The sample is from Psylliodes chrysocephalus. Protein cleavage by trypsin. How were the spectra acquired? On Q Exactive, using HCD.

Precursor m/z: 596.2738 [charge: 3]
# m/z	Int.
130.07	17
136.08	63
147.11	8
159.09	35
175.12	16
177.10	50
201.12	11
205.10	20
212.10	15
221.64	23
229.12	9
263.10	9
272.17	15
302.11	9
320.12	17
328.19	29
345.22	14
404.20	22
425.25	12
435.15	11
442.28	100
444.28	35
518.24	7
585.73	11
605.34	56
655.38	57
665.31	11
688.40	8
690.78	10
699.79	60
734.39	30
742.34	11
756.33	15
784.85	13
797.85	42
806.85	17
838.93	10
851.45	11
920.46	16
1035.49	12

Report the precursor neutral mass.
Applying (m/z − 1.00728) × 3 yields 1785.800 Da.

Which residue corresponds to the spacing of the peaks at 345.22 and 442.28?
The step is 97.06; proline (P) has residue mass 97.05 and matches it.

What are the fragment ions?
y1 +R 175.12 | y3 +GL 345.22 | y4 +P 442.28 | y4 2+ 221.64 | y5 +Y 605.34 | y6 +E 734.39 | y7 +W 920.46 | y8 +D 1035.49 | b2 +GF 205.10 | b3 +D 320.12 | y4-NH3 425.25 | b3-H2O 302.11 | a2 177.10 | int DL-CO 201.12 | int DL 229.12 | int FD 263.10 | int DGFD 435.15 | immonium Y 136.08 | immonium W 159.09

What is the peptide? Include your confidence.
* GFDGFDLDWEYPGLR (99%)

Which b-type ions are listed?
b2 and b3.

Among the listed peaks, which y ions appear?
y1, y3, y4, y5, y6, y7 and y8.

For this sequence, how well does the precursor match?
Taking 596.2739 as the calculated m/z, the error equals -0.2 ppm.

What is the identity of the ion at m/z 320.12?
Identity of m/z 320.12: b3 - the first 3 residues (GFD), charge 1+.